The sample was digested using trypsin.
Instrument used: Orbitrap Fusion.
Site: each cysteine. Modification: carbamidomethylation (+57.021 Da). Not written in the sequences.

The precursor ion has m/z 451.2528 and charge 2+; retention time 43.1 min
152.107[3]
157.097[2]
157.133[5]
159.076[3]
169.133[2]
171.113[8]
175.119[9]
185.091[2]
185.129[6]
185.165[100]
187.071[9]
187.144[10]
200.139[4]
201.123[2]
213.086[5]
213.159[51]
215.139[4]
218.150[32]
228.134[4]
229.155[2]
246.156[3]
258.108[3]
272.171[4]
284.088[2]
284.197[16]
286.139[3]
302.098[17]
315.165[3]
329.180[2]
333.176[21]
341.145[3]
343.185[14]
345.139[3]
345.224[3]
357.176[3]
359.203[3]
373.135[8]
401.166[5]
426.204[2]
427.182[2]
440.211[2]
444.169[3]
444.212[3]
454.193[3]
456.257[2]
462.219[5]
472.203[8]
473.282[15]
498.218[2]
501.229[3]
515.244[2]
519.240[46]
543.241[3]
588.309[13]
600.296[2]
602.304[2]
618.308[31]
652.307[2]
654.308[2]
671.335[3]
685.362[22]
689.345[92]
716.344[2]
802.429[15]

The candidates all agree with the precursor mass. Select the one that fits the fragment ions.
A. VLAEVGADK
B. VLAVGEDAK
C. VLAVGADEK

Result: B, VLAVGEDAK. Matched b and y ions stand at 6 for A, 9 for B and 7 for C.

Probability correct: 0.99
Fragment matches: 157.097 = internal-VG; 157.133 = internal-LA-CO; 159.076 = internal-GE-CO; 171.113 = internal-AV; 185.129 = internal-LA; 185.165 = a(2); 187.071 = internal-GE; 200.139 = y(2)-H2O; 201.123 = y(2)-NH3; 213.159 = b(2); 218.150 = y(2); 228.134 = internal-AVG; 284.088 = internal-GED-H2O; 284.197 = b(3); 286.139 = internal-VGE; 302.098 = internal-GED; 315.165 = y(3)-H2O; 333.176 = y(3); 357.176 = internal-AVGE; 373.135 = internal-GEDA; 401.166 = internal-VGED; 444.212 = y(4)-H2O; 462.219 = y(4); 501.229 = y(5)-H2O; 519.240 = y(5); 600.296 = y(6)-H2O; 618.308 = y(6); 671.335 = y(7)-H2O; 689.345 = y(7); 802.429 = y(8)